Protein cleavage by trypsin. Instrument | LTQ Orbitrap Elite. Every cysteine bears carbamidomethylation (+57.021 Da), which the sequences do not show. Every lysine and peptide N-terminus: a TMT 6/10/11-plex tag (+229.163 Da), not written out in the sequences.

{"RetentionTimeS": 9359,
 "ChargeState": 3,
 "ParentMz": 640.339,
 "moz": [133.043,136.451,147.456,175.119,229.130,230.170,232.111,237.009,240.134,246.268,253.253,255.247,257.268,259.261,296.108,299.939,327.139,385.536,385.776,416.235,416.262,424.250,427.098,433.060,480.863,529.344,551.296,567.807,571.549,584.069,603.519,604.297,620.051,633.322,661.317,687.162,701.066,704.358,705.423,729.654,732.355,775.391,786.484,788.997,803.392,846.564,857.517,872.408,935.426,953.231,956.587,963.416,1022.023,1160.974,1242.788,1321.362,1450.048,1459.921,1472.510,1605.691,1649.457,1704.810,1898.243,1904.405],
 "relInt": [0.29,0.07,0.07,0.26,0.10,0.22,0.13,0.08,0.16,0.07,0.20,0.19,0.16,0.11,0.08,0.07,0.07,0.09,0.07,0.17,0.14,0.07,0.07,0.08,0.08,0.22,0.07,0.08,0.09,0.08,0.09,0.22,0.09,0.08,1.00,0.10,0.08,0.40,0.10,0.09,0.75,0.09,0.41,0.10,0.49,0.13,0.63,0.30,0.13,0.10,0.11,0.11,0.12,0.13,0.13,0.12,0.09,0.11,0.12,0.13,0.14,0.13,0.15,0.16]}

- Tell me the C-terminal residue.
  R = arginine.

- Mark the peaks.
  175.119  y1 +R
416.262  y4 +AVA
529.344  y5 +L
786.484  y8 +GSL
857.517  y9 +A
956.587  y10 +V
416.235  b2 +AD
604.297  b4 +MG
661.317  b5 +G
732.355  b6 +A
803.392  b7 +A
963.416  b8 +C
229.130  y2-NH3
633.322  a5
704.358  a6
935.426  a8
133.043  immonium C(cam)
230.170  tag ion

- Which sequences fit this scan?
  1) ADMGGAACVAGSLLAVAR, probability 99%

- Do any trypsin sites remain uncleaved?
  Zero missed sites.